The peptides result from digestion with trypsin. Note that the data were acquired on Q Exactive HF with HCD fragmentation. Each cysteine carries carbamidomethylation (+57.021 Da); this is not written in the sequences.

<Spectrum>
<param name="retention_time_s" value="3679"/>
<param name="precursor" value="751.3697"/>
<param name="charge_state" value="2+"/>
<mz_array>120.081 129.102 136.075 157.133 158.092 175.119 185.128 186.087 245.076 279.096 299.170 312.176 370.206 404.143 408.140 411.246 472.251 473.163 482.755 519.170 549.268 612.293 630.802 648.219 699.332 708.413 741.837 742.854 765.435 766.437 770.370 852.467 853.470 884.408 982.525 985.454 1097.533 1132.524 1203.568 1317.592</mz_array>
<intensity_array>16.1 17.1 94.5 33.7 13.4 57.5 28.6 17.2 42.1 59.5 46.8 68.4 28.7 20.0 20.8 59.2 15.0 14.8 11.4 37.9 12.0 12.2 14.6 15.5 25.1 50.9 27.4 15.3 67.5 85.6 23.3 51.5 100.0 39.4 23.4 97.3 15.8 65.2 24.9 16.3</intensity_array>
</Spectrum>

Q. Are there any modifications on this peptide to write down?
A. Negative.

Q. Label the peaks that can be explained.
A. y5 = 612.293 | y6 = 699.332 | y7 = 770.370 | y8 = 884.408 | y9 = 985.454 | y10 = 1132.524 | y11 = 1203.568 | y12 = 1317.592 | b2 = 185.128 | b3 = 299.170 | b4 = 370.206 | y1-H2O = 129.102 | a2 = 157.133 | precursor-NH3²⁺ = 742.854 | immonium F = 120.081 | immonium Y = 136.075

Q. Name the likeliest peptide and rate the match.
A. ALNAFTNASTNSYK - 99%

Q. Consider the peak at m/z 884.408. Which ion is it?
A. At m/z 884.408: y8, corresponding to the last 8 residues (NASTNSYK), charge 1+.